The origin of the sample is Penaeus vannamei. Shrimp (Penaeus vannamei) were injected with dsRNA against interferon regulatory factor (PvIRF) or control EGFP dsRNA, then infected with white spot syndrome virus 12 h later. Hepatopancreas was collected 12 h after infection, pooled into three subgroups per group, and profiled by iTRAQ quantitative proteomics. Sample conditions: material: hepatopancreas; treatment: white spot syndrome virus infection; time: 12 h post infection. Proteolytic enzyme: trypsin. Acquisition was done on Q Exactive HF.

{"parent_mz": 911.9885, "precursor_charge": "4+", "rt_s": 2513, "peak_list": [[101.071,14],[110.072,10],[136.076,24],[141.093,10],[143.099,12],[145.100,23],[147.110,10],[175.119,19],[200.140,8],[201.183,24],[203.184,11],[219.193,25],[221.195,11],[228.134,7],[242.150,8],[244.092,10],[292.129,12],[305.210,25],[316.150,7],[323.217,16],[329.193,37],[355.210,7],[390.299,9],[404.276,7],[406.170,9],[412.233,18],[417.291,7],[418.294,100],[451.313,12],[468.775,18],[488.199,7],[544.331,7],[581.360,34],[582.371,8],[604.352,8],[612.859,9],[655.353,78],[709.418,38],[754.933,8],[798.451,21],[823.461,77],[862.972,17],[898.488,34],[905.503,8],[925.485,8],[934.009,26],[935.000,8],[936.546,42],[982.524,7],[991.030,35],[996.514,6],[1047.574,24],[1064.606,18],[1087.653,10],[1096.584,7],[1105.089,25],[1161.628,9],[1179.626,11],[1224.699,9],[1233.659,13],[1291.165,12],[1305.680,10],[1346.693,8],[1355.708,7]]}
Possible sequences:
1. [+304.2054]-IYQNIQDGSLDLNAAESGVQHK[+304.2054]PTQPGR, 0.99
Modified residues: an iTRAQ 8-plex tag on the N-terminus and an iTRAQ 8-plex tag on K22; Elemental formula: C143[13C]14H254N46[15N]2O51; Mass error: +2.2 ppm; Explained intensity: 74%; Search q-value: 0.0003; From protein: Rab14 (C7M84_016385, A0A3R7LX90); Organism: Penaeus vannamei; Stretches of unproven order: G8-S9, G18-Q20, P23-Q25, P26-G27
What each peak is: imm. Q (101.071); imm. H (110.072); imm. Y (136.076); y1 (175.119); internal NI-CO (200.140); internal NI (228.134); internal IQ (242.150); internal QD (244.092); internal YQ (292.129); internal SLD (316.150); y3 (329.193); a1 (390.299); internal YQN (406.170); b1 (418.294); y7 2+ (544.331); b2 (581.360); y8-NH3 2+ (604.352); y8 2+ (612.859); y6 (655.353); b3 (709.418); y11 2+ (754.933); y12 2+ (798.451); b4 (823.461); y13 2+ (862.972); y14 2+ (898.488); y15 2+ (934.009); b5 (936.546); y16-NH3 2+ (982.524); y16 2+ (991.030); y17 2+ (1047.574); b6 (1064.606); y7 (1087.653); y18 2+ (1105.089); y19 2+ (1161.628); b7 (1179.626); y21 2+ (1233.659); y22 2+ (1291.165); b9-H2O (1305.680); y23-NH3 2+ (1346.693)